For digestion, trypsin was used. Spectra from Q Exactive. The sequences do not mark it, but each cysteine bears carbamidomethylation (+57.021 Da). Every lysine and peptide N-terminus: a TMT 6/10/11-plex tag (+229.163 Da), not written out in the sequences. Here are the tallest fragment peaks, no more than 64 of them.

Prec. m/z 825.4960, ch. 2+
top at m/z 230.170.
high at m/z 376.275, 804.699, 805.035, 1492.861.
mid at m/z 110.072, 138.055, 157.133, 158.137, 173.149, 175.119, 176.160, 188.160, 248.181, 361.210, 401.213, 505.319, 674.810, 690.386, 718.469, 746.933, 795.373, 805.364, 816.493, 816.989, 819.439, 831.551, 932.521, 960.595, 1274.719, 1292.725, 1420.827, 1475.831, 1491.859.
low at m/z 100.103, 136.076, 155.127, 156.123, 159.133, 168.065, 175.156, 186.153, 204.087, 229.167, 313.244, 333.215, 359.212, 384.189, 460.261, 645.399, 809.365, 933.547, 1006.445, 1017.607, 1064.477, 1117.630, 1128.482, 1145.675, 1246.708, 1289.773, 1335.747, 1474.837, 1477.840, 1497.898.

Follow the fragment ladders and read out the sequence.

For the precursor at m/z 825.4960 in charge state 2+, the neutral mass is 1648.977 Da.

y series, C-terminal residue first, counted from water plus a proton (19.018):
y1 376.275: +357.257 = K(+229.16)
y2 505.319: +129.044 = E
y? 819.439: +314.120 = a gap, perhaps Q + W
y? 932.521: +113.082 = L/I
y? 1289.773: +357.252 = K(+229.16)
Last y ion to MH+: 360.21 = M with the terminal +229.16

b series read N-terminus first; origin at a proton (1.007):
b1 361.210: +360.203 = M with the terminal +229.16
b2 718.469: +357.259 = K(+229.16)
b3 831.551: +113.082 = L/I
b4 960.595: +129.044 = E
b5 1017.607: +57.012 = G
b6 1145.675: +128.068 = Q
b7 1274.719: +129.044 = E
Beyond the last b ion, up to the whole peptide (MH+, less water): 357.26 = K(+229.16)

The assignment is MKLEGQEK, and calculation gives its mass as 1648.979 Da. Telling L from I takes more than these masses.

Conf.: 99%
Labelled peaks: 230.170 is cleaved tag; 333.215 is a1; 361.210 is b1; 376.275 is y1; 401.213 is y5-H2O 2+; 505.319 is y2; 645.399 is y7 2+; 718.469 is b2; 816.493 is p-H2O 2+; 816.989 is p-NH3 2+; 819.439 is y5; 831.551 is b3; 932.521 is y6; 960.595 is b4; 1017.607 is b5; 1145.675 is b6; 1274.719 is b7; 1289.773 is y7